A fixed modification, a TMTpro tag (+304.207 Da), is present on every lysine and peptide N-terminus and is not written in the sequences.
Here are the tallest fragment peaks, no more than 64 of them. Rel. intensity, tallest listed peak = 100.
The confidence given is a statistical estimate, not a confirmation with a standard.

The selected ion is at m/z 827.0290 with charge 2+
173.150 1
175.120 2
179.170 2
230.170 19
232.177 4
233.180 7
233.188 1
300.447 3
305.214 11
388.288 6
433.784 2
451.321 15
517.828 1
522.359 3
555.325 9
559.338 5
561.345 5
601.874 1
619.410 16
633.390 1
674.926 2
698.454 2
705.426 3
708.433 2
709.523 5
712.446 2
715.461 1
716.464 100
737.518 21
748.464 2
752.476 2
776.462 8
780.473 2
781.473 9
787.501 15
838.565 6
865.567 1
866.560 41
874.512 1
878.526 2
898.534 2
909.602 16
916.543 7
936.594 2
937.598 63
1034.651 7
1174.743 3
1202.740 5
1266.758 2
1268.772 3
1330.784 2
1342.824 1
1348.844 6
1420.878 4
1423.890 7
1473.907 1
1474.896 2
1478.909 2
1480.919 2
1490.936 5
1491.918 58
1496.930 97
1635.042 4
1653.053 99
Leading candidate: KEAPPAK (prob. 0.99)
Modified residues: only the fixed ones | Formula: C57[13C]21H132N12[15N]6O19 | Calculated monoisotopic mass: 1652.0443 Da | Mass error: -0.5 ppm | Share of listed intensity explained: 59% | Cleavages seen: 6 of 6 | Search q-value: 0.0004 | Organism: Homo sapiens | Neutral mass: 1652.043 Da | Order not shown by the fragments: none
Fragment ions: whole tag = 305.214; y1 = 451.321; b4²⁺ = 517.828; y2 = 522.359; b6²⁺ = 601.874; y3 = 619.410; y4-H2O = 698.454; a1 = 709.523; y4 = 716.464; b1 = 737.518; y5 = 787.501; a2 = 838.565; b2 = 866.560; y6-H2O = 898.534; a3 = 909.602; y6 = 916.543; b3 = 937.598; b4 = 1034.651; a6 = 1174.743; b6 = 1202.740; parent = 1653.053

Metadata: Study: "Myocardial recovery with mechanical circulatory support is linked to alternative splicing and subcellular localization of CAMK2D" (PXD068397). The sample was obtained from Homo sapiens. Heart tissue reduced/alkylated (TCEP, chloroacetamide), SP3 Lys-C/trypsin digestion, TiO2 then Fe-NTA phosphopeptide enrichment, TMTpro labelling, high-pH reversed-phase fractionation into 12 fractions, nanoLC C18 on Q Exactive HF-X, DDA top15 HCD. The protein sample was treated with trypsin for digestion. Source instrument: Q Exactive HF-X. Peaks come from MaxQuant's processed lists, in which most multiply charged fragments are given as 1+.